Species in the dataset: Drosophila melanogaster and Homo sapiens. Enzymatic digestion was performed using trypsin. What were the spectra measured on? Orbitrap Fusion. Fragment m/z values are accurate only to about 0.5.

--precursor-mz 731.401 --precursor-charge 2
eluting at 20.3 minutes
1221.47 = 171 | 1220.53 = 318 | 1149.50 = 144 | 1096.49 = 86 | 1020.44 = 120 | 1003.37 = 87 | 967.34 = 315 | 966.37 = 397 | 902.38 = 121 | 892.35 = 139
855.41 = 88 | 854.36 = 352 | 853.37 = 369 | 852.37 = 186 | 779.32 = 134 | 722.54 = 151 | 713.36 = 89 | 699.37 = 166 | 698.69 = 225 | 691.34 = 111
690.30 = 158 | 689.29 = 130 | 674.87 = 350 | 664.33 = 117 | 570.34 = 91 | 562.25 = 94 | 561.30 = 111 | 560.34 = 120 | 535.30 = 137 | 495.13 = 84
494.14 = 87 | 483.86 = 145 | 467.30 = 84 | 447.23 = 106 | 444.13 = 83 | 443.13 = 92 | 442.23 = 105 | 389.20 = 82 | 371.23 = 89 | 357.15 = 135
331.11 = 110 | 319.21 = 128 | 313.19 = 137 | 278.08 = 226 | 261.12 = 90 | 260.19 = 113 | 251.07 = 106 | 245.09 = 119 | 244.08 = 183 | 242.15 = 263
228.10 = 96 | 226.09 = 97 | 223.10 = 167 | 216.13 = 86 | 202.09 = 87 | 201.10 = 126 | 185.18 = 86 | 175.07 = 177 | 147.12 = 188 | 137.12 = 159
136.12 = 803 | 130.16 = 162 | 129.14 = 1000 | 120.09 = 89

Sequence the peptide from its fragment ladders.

Precursor neutral mass is 1460.787 Da (m/z 731.401, charge state 2+).

y ions in order from the C-terminus, measured from water plus a proton (19.018):
y1 147.12: +128.10 = K/Q
y2 260.19: +113.07 = L/I
y4 535.30: +275.11 = a gap, perhaps C(+57.02) + D, or F + K/Q, or K/Q + M(+15.99)
y5 664.33: +129.03 = E
y6 779.32: +114.99 = D
y7 892.35: +113.03 = L/I
y8 1020.44: +128.09 = K/Q
y9 1149.50: +129.06 = E
y10 1220.53: +71.03 = A
Remaining mass between the last y ion and MH+: 241.26 = a gap, perhaps K/Q + L/I

b series, reading in from the N-terminus, initial value a proton (1.007):
b2 242.15: +241.14 = a gap, perhaps K/Q + L/I
b3 313.19: +71.04 = A
b4 442.23: +129.04 = E
b5 570.34: +128.11 = K/Q

Partial sequence: (241.14 Da)AE(K/Q)LDE(275.11 Da)L(K/Q). L = Leu or Ile.

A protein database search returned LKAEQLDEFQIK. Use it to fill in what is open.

241.14 = LK (calculated 241.179)
275.11 = FQ (calculated 275.127)
Its calculated mass is 1460.787 Da, and the precursor gives 1460.787.

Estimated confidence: near certain
What each peak is:
m/z 120.09: Imm-F
m/z 129.14: y1-H2O
m/z 147.12: y1
m/z 242.15: b2
m/z 260.19: y2
m/z 313.19: b3
m/z 442.23: b4
m/z 535.30: y4
m/z 570.34: b5
m/z 664.33: y5
m/z 674.87: y11(2+)
m/z 722.54: precursor-H2O(2+)
m/z 779.32: y6
m/z 892.35: y7
m/z 1020.44: y8
m/z 1149.50: y9
m/z 1220.53: y10
m/z 1221.47: y10 13C